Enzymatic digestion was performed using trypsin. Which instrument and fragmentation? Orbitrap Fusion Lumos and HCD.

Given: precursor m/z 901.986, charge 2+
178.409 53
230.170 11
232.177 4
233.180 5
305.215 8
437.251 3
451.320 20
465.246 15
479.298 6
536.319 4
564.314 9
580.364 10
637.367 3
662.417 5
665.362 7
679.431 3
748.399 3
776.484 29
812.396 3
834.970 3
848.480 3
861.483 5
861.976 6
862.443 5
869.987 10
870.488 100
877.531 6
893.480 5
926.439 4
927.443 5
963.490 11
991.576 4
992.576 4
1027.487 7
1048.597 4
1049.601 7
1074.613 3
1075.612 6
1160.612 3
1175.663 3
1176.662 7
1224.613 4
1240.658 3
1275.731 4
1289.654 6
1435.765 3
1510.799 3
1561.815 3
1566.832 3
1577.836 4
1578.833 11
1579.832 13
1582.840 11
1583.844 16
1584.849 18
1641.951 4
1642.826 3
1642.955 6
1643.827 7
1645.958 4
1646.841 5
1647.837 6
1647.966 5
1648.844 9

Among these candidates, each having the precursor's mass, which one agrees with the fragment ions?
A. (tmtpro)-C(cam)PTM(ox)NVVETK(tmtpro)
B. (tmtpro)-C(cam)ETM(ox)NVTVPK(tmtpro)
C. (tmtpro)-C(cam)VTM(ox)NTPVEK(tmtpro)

Chosen: C ((tmtpro)-C(cam)VTM(ox)NTPVEK(tmtpro)). A count of matched b and y ions gives 2 for A, 2 for B and 12 for C.

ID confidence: 99%
Explained peaks:
mz,ion
305.215,intact tag
437.251,a1
451.320,y1
465.246,b1
536.319,a2
564.314,b2
580.364,y2
637.367,a3
665.362,b3
679.431,y3
748.399,b4-CH4SO
776.484,y4
812.396,b4
862.443,b5-CH4SO
869.987,parent-CH4SO++
877.531,y5
893.480,parent-NH3++
926.439,b5
927.443,b5 isotope
963.490,b6-CH4SO
991.576,y6
992.576,y6 isotope
1027.487,b6
1074.613,y7-CH4SO
1175.663,y8-CH4SO